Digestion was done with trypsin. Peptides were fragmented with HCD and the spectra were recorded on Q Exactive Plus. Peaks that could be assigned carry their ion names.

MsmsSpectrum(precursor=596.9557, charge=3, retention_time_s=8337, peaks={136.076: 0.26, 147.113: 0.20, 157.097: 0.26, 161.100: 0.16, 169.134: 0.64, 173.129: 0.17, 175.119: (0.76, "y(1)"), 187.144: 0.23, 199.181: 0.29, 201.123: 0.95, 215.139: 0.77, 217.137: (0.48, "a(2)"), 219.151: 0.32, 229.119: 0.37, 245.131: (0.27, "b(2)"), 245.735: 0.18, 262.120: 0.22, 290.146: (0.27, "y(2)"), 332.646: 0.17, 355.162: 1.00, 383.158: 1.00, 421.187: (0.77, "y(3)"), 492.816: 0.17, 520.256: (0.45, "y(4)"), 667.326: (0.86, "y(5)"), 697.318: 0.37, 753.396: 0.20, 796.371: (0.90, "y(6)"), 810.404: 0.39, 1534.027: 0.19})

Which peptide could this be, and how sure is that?
1. LMFNSPGFVEFVMDR, 99%

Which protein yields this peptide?
26S proteasome non-ATPase regulatory subunit 5 (Psmd5, Q8BJY1), residues 430 to 444.

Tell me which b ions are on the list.
b2.